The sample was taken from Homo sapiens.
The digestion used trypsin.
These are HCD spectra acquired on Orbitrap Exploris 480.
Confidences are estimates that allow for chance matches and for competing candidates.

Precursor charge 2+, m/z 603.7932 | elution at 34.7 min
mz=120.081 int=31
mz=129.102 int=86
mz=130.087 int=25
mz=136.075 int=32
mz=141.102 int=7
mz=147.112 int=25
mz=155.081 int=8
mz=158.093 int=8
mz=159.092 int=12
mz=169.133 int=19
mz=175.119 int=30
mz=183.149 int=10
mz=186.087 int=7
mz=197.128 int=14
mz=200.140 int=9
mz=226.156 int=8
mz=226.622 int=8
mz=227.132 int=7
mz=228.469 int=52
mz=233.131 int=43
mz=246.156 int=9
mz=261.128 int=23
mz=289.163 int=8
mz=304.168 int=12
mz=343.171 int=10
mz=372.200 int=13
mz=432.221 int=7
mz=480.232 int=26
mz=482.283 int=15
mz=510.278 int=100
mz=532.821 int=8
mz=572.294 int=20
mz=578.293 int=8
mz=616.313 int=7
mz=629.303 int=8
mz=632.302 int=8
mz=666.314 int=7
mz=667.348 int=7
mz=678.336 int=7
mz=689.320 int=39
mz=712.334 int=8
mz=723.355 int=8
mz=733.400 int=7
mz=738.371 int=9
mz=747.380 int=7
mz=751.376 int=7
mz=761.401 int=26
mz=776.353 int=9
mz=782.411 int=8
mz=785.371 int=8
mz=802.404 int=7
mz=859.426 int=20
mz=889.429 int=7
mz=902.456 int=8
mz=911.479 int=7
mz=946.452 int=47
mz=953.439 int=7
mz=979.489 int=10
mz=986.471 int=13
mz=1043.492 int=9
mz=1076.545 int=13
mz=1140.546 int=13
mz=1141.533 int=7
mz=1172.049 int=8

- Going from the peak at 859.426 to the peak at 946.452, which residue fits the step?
  Subtraction gives 87.026, which matches the residue mass of serine (S) (87.032).

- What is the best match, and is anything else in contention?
  M(ox)LSGIGAEGEAR
Estimated confidence: 0.99

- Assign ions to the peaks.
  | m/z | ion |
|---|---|
| 175.119 | y1+ |
| 246.156 | y2+ |
| 432.221 | y4+ |
| 632.302 | y6+ |
| 689.320 | y7+ |
| 802.404 | y8+ |
| 859.426 | y9+ |
| 946.452 | y10+ |
| 261.128 | b2+ |
| 158.093 | y1-NH3+ |
| 785.371 | y8-NH3+ |
| 197.128 | b2-CH4SO+ |
| 233.131 | a2+ |

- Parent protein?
  Chromatin assembly factor 1 subunit B (CHAF1B, Q13112), residues 212 to 223.

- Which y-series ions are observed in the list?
  y1, y2, y4, y6, y7, y8, y9 and y10.